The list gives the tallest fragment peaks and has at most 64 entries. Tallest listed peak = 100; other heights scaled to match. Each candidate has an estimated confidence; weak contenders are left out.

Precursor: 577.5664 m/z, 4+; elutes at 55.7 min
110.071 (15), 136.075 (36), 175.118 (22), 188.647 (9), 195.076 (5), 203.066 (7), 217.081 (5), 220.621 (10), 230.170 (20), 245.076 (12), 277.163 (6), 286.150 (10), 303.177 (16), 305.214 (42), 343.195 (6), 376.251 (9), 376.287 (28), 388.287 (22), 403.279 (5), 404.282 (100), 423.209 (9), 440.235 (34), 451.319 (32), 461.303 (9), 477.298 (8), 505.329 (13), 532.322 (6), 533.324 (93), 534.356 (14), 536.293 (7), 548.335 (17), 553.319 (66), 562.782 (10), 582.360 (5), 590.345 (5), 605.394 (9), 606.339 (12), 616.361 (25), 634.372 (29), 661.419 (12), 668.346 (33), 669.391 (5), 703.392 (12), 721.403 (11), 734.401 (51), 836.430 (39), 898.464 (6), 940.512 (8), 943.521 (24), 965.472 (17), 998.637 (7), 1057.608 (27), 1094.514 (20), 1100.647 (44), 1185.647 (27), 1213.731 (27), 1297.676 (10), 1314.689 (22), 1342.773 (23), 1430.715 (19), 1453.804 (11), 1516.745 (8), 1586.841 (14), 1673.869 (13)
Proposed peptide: (+304.21)-VETSDEEIK(+304.21)DLHQR - secure
PTMs: a TMTpro tag on the N-terminus and a TMTpro tag on K9 | Calculated mass: 2306.2363 Da | Mass error: +0.1 ppm | Explained intensity: 66% | Cleavages seen: 13 of 13 | Protein match: Epoxide hydrolase 1 (Ephx1, Q9D379) | Protein's organism: Mus musculus | Neutral mass: 2306.236 Da
Assignments:
110.071 → immonium H
175.118 → y(1)
203.066 → internal-SD
217.081 → internal-DE-28
220.621 → y(3)(2+)
245.076 → internal-DE
277.163 → y(4)(2+)
286.150 → y(2)-17
303.177 → y(2)
305.214 → whole tag
376.287 → a(1)
404.282 → b(1)
423.209 → y(3)-17
440.235 → y(3)
505.329 → a(2)
533.324 → b(2)
536.293 → y(4)-17
548.335 → internal-K(+304.21)D
553.319 → y(4)
616.361 → b(3)-18
634.372 → b(3)
661.419 → internal-IK(+304.21)D
668.346 → y(5)
703.392 → b(4)-18
721.403 → b(4)
836.430 → b(5)
965.472 → b(6)
1094.514 → b(7)
1100.647 → y(6)
1213.731 → y(7)
1342.773 → y(8)
1453.804 → y(9)-18
1586.841 → y(10)
1673.869 → y(11)

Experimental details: The sample was obtained from Mus musculus. Recorded for this sample: material: chondrocytes; extract: total protein (unenriched); fraction: 03. Digested with trypsin. MS instrument: Orbitrap Fusion Lumos.